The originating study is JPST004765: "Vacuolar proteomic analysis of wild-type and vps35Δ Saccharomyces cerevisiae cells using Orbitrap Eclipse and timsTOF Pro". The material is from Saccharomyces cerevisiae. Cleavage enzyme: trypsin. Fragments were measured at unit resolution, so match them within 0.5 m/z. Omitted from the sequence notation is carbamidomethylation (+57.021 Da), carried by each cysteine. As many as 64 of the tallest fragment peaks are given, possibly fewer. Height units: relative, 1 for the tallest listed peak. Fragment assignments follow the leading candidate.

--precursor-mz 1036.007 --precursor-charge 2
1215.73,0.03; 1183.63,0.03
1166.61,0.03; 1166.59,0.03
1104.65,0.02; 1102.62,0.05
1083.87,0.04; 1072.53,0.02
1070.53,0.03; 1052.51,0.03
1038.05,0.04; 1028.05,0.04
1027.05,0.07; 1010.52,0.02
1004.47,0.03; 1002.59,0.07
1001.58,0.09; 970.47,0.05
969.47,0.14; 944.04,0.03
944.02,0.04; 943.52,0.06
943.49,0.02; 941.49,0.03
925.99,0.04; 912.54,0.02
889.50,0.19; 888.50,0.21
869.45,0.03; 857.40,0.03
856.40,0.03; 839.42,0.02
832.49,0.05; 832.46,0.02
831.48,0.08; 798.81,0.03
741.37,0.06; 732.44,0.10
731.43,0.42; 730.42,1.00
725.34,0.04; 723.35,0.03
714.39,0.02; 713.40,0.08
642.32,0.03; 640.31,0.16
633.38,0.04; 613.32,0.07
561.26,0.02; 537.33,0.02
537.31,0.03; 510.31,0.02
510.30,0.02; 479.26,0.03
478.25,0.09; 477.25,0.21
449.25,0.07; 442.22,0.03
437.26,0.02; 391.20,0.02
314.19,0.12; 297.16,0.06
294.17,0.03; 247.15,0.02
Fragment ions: {"y2": 294.17, "b3-NH3": 297.16, "b3": 314.19, "y3-NH3": 391.20, "a4": 449.25, "b4": 477.25, "b4 iso1": 478.25, "y5": 633.38, "b5": 640.31, "a6 or y6-NH3": 713.40, "b6-H2O": 723.35, "y6": 730.42, "y6 iso1": 731.43, "b6": 741.37, "y7": 831.48, "y7 iso1": 832.46, "b7-NH3": 839.42, "b7": 856.40, "y8": 888.50, "a8": 941.49, "y16++": 943.52, "b8": 969.47, "b8 iso1": 970.47, "y9": 1001.58, "y9 iso1": 1002.59, "parent-H2O++": 1027.05, "b9-H2O": 1052.51, "b9": 1070.53, "y10": 1102.62, "b10-NH3": 1166.59, "b10": 1183.63, "y11": 1215.73}
Proposed sequence: NAQYYTDITLGTPPQNFK, confident, 99%
Calculated mass: 2070.0058 Da | Backbone bonds with an ion: 13 of 17 | Species: Saccharomyces cerevisiae | Precursor neutral mass: 2069.999 Da | Cleavage: one end was not made by the enzyme | Order taken from the database: N1-A2, P14-N16, F17-K18